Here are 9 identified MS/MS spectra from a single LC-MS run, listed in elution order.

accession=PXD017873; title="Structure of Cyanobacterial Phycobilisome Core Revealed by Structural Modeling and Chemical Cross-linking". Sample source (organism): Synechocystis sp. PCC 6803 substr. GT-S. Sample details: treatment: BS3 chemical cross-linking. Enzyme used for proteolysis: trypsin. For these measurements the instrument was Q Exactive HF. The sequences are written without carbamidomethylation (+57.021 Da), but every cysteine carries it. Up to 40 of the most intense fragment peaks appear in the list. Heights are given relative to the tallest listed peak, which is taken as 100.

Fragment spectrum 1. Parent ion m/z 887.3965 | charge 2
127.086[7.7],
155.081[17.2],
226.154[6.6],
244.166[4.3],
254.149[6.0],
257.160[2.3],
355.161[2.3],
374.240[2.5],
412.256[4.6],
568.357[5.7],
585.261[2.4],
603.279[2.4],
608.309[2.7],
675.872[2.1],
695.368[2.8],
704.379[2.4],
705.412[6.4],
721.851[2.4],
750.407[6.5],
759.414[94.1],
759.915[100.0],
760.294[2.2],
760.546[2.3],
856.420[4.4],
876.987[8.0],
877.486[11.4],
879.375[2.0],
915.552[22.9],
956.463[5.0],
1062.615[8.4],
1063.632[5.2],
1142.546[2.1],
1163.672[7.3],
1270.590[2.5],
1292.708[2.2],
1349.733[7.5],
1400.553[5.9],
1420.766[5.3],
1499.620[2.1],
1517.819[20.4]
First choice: DTDATGAWHDCGIVQK - 90%
Monoisotopic mass: 1772.7788 Da; Source protein: Delta-aminolevulinic acid dehydratase (hemB, P77969); Precursor neutral mass: 1772.778 Da
Fragment assignments: [(257.160, "y2-H2O"), (374.240, "y3"), (704.379, "y6"), (721.851, "y13++"), (956.463, "y8"), (1142.546, "y9"), (1270.590, "y11"), (1400.553, "b13"), (1499.620, "b14")]
Likely co-fragmented peptide: GPVPAGETFPIHRPAPK/2 at m/z 885.98, with b2 155.081, y2 244.166, b3 254.149, y4 412.256, y5 568.357, b7 608.309, y6 705.412, b9 856.420, y8 915.552, y9 1062.615, y10 1163.672, y11 1292.708, y12 1349.733, y13 1420.766, y14 1517.819

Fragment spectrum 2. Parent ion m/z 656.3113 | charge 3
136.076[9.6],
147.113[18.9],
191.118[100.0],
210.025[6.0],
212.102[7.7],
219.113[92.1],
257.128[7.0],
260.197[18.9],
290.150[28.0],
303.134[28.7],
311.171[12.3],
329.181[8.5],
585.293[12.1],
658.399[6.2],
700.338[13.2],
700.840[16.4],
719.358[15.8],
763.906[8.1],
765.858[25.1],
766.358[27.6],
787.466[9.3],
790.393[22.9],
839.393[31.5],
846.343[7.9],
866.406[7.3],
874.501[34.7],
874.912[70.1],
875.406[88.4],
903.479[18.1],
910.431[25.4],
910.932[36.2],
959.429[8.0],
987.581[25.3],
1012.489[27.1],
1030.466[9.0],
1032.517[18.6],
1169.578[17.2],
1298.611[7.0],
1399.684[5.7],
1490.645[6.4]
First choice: FAAFMTEHELASNEELK - 99%
Monoisotopic mass: 1965.9142 Da; Source protein: Pyruvate dehydrogenase E1 component subunit alpha (pdhA, P74490); Precursor neutral mass: 1965.912 Da
Fragment assignments: [(147.113, "y1"), (191.118, "a2"), (219.113, "b2"), (260.197, "y2"), (290.150, "b3"), (585.293, "y10++"), (700.338, "y12++"), (700.840, "y12++ 13C"), (719.358, "y6"), (765.858, "y13++"), (766.358, "y13++ 13C"), (790.393, "y7"), (839.393, "y14++"), (874.912, "y15++"), (875.406, "y15++ 13C"), (903.479, "y8"), (910.431, "y16++"), (910.932, "y16++ 13C"), (1032.517, "y9"), (1169.578, "y10"), (1298.611, "y11")]

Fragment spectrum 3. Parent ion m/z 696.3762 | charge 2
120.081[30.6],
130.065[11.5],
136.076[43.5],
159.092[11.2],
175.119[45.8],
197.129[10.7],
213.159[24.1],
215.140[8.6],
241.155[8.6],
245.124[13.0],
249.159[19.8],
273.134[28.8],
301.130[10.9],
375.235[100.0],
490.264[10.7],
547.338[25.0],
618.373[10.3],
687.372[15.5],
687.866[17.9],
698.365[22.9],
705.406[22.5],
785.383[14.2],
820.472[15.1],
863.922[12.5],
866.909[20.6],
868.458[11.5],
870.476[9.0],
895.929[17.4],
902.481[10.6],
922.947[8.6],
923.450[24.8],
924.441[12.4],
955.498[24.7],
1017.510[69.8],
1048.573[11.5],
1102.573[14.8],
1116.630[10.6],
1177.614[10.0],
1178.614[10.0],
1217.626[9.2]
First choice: LTEDLQQYLLR - 90%
Monoisotopic mass: 1390.7456 Da; Source protein: MoxR protein (moxR, Q55419); Precursor neutral mass: 1390.738 Da
Fragment assignments: [(136.076, "Y immonium"), (175.119, "y1"), (197.129, "b2-H2O"), (215.140, "b2"), (687.372, "p-H2O++"), (687.866, "p-NH3++"), (820.472, "y6"), (1048.573, "y8"), (1177.614, "y9"), (1178.614, "y9 13C"), (1217.626, "b10")]

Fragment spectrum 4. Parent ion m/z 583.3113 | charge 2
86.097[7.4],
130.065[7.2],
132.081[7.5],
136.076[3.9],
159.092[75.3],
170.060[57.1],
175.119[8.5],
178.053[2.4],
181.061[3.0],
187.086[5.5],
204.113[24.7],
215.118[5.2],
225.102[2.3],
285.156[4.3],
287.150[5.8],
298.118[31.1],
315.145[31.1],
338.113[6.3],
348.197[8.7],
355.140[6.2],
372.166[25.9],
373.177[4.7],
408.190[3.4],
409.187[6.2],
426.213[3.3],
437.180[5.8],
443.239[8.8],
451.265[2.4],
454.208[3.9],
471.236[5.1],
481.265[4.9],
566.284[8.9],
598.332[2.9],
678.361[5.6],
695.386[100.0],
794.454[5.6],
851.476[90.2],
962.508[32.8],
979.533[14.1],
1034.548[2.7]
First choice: WQGVPFYLR - 99%
Monoisotopic mass: 1164.6080 Da; Source protein: Glucose-6-phosphate 1-dehydrogenase (zwf, P73411); Precursor neutral mass: 1164.608 Da
Fragment assignments: [(86.097, "L/I immonium"), (136.076, "Y immonium"), (159.092, "W immonium"), (175.119, "y1"), (285.156, "int. QGV"), (287.150, "a2"), (298.118, "b2-NH3"), (315.145, "b2"), (348.197, "y5++"), (355.140, "b3-NH3"), (372.166, "b3"), (408.190, "int. PFY"), (443.239, "a4"), (451.265, "y3"), (454.208, "b4-NH3"), (471.236, "b4"), (598.332, "y4"), (678.361, "y5-NH3"), (695.386, "y5"), (794.454, "y6"), (851.476, "y7"), (962.508, "y8-NH3"), (979.533, "y8")]

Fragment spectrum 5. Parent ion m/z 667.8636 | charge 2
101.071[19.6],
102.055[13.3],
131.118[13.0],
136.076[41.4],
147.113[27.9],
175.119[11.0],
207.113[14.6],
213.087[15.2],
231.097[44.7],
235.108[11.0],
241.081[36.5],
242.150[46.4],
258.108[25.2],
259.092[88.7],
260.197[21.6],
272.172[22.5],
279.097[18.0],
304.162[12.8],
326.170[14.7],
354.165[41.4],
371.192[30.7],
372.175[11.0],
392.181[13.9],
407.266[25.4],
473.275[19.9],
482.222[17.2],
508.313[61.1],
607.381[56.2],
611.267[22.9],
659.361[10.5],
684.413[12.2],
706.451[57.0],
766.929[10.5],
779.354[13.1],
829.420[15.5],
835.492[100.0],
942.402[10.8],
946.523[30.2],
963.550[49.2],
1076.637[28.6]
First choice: EELQEVVTFLK - 99%
Monoisotopic mass: 1333.7129 Da; Precursor neutral mass: 1333.713 Da
Fragment assignments: [(101.071, "Q immonium"), (102.055, "a1"), (147.113, "y1"), (231.097, "a2"), (241.081, "b2-H2O"), (242.150, "int. LQ"), (258.108, "int. QE"), (259.092, "b2"), (260.197, "y2"), (354.165, "b3-H2O"), (371.192, "int. ELQ"), (372.175, "b3"), (407.266, "y3"), (473.275, "y8-H2O++"), (482.222, "b4-H2O"), (508.313, "y4"), (607.381, "y5"), (611.267, "b5-H2O"), (706.451, "y6"), (835.492, "y7"), (946.523, "y8-NH3"), (963.550, "y8"), (1076.637, "y9")]

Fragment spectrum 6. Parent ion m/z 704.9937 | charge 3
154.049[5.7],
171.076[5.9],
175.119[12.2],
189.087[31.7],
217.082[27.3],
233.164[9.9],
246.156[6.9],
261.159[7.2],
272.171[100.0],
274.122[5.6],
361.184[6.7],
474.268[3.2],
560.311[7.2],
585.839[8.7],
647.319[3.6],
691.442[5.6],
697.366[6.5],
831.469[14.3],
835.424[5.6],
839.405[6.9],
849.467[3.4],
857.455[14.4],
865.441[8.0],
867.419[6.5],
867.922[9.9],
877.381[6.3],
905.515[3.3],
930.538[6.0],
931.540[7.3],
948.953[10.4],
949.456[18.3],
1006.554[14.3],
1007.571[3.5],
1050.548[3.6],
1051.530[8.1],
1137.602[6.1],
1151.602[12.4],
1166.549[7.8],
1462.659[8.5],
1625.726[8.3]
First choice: SEYGGYFSHLDPLM(+15.99)LDPR - 90%
Monoisotopic mass: 2111.9622 Da; Source protein: Slr1855 protein (slr1855, P73606); Precursor neutral mass: 2111.959 Da
Fragment assignments: [(175.119, "y1"), (189.087, "a2"), (217.082, "b2"), (272.171, "y2"), (647.319, "y5"), (835.424, "y15-CH4SO++"), (857.455, "y7"), (867.419, "y15++"), (867.922, "y15++ 13C"), (948.953, "y16++"), (949.456, "y16++ 13C")]

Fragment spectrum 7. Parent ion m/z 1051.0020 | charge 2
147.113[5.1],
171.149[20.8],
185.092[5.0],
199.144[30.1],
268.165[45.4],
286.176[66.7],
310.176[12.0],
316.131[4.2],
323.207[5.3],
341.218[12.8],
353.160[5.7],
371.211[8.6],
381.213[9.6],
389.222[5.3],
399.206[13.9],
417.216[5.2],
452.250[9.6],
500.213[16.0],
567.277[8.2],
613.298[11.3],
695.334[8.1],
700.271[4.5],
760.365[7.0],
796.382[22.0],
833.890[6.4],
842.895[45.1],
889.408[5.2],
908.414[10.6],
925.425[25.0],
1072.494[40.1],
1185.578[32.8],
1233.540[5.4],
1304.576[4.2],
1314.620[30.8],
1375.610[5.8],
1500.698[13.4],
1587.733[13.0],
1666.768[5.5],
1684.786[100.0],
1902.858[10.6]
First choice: VVSMPSWELFETQDAAYK - 99%
Monoisotopic mass: 2099.9874 Da; Source protein: Transketolase (tktA, P73282); Precursor neutral mass: 2099.989 Da
Fragment assignments: [(147.113, "y1"), (171.149, "a2"), (185.092, "int. PS"), (199.144, "b2"), (268.165, "b3-H2O"), (286.176, "b3"), (310.176, "y2"), (316.131, "int. WE"), (381.213, "y3"), (389.222, "a4"), (399.206, "b4-H2O"), (417.216, "b4"), (452.250, "y4"), (500.213, "int. PSWE"), (567.277, "y5"), (613.298, "int. PSWEL"), (695.334, "y6"), (760.365, "int. PSWELF"), (796.382, "y7"), (833.890, "y14-H2O++"), (842.895, "y14++"), (908.414, "y15++"), (925.425, "y8"), (1072.494, "y9"), (1185.578, "y10"), (1314.620, "y11"), (1500.698, "y12"), (1587.733, "y13"), (1666.768, "y14-H2O"), (1684.786, "y14"), (1902.858, "y16")]

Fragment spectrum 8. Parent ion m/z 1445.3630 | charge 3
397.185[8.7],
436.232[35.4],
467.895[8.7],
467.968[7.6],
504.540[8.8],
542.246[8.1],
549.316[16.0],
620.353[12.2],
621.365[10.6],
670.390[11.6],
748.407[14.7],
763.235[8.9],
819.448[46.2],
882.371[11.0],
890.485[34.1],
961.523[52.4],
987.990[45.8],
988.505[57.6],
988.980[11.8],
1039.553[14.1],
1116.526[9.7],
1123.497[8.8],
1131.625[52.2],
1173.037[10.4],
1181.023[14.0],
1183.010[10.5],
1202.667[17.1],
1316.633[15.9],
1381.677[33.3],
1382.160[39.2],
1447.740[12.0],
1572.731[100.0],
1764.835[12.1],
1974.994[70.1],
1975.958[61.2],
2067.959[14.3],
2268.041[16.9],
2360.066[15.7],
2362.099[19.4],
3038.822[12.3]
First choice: IVHPTVDEDYFQQPNGQVYEPLSEDACAGLAAAQALFGGR - 90%
Monoisotopic mass: 4333.0386 Da; Source protein: Sll0529 protein (sll0529, Q55517); Precursor neutral mass: 4333.067 Da
Fragment assignments: [(397.185, "int. QPNG"), (436.232, "y4"), (542.246, "int. PTVDE"), (549.316, "y5"), (620.353, "y6"), (748.407, "y7"), (819.448, "y8"), (890.485, "y9"), (961.523, "y10"), (987.990, "y20++"), (1131.625, "y12"), (1202.667, "y13"), (1316.633, "b11"), (1381.677, "y27++"), (1572.731, "b13"), (1764.835, "y18"), (1974.994, "y20"), (2067.959, "b18"), (2360.066, "b20")]

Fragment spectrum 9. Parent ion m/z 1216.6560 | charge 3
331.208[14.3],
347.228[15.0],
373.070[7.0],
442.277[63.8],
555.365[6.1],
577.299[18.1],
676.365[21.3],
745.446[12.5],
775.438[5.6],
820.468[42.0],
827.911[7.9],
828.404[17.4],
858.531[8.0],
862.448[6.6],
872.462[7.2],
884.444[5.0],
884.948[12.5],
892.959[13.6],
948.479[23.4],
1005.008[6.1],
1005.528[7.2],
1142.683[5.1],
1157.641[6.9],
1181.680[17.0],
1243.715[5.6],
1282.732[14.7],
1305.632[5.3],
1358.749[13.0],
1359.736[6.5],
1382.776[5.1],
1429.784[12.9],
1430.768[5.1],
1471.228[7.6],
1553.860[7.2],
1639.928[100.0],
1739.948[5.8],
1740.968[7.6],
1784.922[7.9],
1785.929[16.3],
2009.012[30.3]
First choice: IQFCAPNQRPIEAELAGLPLADTGQVLGDLISLK - 90%
Monoisotopic mass: 3646.9393 Da; Source protein: Putative OxPP cycle protein OpcA (opcA, P73720); Precursor neutral mass: 3646.946 Da
Fragment assignments: [(347.228, "y3"), (745.446, "y7"), (820.468, "y16++"), (827.911, "b14++"), (858.531, "y8"), (884.444, "b15++"), (948.479, "b17++"), (1005.008, "b18++"), (1142.683, "y11"), (1243.715, "y12"), (1358.749, "y13"), (1429.784, "y14"), (1639.928, "y16"), (2009.012, "b18")]